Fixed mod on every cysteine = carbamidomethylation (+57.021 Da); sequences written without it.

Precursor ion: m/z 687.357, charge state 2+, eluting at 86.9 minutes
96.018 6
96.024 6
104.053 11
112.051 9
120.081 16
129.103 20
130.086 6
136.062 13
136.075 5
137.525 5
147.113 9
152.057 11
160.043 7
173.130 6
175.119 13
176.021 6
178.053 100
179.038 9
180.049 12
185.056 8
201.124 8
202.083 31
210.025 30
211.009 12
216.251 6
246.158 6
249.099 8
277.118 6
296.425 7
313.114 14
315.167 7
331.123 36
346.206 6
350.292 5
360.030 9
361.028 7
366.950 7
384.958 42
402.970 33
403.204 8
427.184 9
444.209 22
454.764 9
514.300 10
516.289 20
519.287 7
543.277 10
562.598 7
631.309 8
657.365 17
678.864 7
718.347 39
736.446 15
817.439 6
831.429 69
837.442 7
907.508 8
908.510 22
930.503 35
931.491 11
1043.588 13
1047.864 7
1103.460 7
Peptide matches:
1. NSELVISDINNR | 0.99
Chemical formula: C56H96N18O22
Matched intensity: 36%
Bonds covered: 9 of 11
Order taken from the database: N1-S2
Ions assigned: 175.119 (y1+); 403.204 (y3+); 516.289 (y4+); 631.309 (y5+); 718.347 (y6+); 831.429 (y7+); 930.503 (y8+); 1043.588 (y9+); 202.083 (b2+); 331.123 (b3+); 444.209 (b4+); 543.277 (b5+); 185.056 (b2-NH3+); 313.114 (b3-H2O+); 427.184 (b4-NH3+)

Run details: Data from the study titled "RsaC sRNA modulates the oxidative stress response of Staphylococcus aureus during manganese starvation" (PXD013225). Source species: Staphylococcus aureus. Sample conditions: material: cytoplasmic proteins; method: label-free nanoLC-MS/MS. The digestion used trypsin.